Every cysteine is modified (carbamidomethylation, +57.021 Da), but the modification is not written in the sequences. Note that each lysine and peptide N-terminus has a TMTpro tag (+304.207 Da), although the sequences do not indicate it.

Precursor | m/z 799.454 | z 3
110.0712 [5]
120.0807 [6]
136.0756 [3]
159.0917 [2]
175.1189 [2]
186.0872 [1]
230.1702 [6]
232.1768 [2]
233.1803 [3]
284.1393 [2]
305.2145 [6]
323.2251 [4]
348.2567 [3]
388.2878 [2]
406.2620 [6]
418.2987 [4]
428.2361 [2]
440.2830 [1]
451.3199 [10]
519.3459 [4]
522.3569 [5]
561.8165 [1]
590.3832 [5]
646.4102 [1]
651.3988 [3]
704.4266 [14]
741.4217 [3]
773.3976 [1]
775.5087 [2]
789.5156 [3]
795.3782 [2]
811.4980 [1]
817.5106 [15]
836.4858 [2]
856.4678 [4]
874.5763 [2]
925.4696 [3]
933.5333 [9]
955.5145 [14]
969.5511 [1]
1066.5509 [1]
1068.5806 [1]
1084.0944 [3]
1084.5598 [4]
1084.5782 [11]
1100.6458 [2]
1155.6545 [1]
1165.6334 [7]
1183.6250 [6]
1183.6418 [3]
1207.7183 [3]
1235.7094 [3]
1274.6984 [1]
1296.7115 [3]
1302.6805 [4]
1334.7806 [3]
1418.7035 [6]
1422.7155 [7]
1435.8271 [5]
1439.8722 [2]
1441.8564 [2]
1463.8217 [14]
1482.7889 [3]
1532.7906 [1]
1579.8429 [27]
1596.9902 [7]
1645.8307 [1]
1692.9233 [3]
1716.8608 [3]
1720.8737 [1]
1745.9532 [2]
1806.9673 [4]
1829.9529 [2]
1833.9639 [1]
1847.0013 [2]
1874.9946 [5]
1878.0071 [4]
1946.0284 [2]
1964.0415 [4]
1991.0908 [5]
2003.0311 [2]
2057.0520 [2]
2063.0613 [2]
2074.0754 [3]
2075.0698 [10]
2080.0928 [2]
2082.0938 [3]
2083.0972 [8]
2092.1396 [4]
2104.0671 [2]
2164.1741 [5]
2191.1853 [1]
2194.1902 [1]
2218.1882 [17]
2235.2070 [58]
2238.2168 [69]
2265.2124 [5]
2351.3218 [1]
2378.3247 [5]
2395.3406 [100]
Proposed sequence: TLANLPWIVEPGQEAK + a sodium ion in place of a proton (+21.982 Da) (site open)
Confidence in the match: highly likely, 90%
Protein's organism: Rattus norvegicus; Measured neutral mass: 2395.340 Da
Assignments:
* 159.0917 = imm. W
* 305.2145 = tag ion
* 406.2620 = b1
* 451.3199 = y1
* 519.3459 = b2
* 522.3569 = y2
* 590.3832 = b3
* 651.3988 = y3
* 704.4266 = b4
* 789.5156 = a5
* 817.5106 = b5
* 836.4858 = y5
* 933.5333 = y6
* 1066.5509 = y7-H2O
* 1084.5598 = y7
* 1100.6458 = b7
* 1183.6250 = y8
* 1296.7115 = y9
* 1435.8271 = a10
* 1463.8217 = b10
* 1482.7889 = y10
* 1579.8429 = y11
* 1692.9233 = y12
* 1745.9532 = b13
* 1806.9673 = y13
* 1847.0013 = a14
* 1874.9946 = b14
* 1878.0071 = y14
* 1946.0284 = b15
* 1991.0908 = y15

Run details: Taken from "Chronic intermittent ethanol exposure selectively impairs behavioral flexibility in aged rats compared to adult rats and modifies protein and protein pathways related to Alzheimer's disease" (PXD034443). Sample organism: Rattus norvegicus. Sample conditions: material: hippocampus; time: aged (70 weeks old at start); tmt mix: ethanol gavage and water gavage rats; fraction: 12. Proteins were subjected to digestion with trypsin. Instrument of acquisition: Q Exactive HF.